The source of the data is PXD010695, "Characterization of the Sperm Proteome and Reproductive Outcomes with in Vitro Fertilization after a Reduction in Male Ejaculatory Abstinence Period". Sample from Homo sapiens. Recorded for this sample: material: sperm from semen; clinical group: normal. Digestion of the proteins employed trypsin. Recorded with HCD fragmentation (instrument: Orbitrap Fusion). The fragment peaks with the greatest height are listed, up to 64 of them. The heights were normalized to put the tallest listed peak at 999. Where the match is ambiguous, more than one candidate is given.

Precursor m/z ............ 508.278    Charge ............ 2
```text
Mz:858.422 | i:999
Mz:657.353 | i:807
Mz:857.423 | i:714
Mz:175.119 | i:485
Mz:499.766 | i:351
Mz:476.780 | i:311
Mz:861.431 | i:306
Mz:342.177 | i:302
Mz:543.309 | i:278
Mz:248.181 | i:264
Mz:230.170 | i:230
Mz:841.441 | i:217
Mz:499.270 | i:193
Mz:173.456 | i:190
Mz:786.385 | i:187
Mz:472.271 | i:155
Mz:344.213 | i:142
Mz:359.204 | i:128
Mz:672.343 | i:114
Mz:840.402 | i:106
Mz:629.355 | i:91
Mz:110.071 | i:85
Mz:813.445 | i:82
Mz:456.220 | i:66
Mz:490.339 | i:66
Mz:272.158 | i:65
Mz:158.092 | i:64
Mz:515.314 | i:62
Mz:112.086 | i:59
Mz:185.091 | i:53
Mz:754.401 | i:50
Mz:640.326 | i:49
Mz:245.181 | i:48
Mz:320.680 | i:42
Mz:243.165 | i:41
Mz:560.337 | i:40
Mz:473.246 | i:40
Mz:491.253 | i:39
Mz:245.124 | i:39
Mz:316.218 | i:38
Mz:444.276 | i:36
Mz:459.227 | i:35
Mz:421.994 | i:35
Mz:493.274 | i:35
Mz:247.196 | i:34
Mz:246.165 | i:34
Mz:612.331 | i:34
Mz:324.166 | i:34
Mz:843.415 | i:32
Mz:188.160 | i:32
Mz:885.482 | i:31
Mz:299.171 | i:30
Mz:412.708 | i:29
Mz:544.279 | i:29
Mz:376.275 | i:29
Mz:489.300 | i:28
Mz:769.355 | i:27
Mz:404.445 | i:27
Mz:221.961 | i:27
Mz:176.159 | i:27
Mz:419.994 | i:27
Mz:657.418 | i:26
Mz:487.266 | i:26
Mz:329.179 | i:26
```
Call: [+229.1629]-NQANPSR (prob. 99%)
Theoretical neutral mass: 1014.5409 Da | Explained intensity: 50% | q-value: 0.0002 | Protein's organism: Homo sapiens | Residues the ladder does not order: none
Peaks accounted for:
- 657.353: b4
- 175.119: y1
- 499.766: parent-NH3++
- 342.177: y3-NH3
- 543.309: b3
- 230.170: intact tag
- 841.441: b6
- 499.270: parent-H2O++
- 472.271: b2
- 344.213: b1
- 359.204: y3
- 672.343: y6
- 629.355: a4
- 813.445: a6
- 456.220: y4-NH3
- 158.092: y1-NH3
- 515.314: a3
- 112.086: Imm-R-NH3
- 185.091: PS internal
- 754.401: b5
- 640.326: b4-NH3
- 473.246: y4
- 245.124: y2-NH3
- 316.218: a1
- 444.276: a2
- 544.279: y5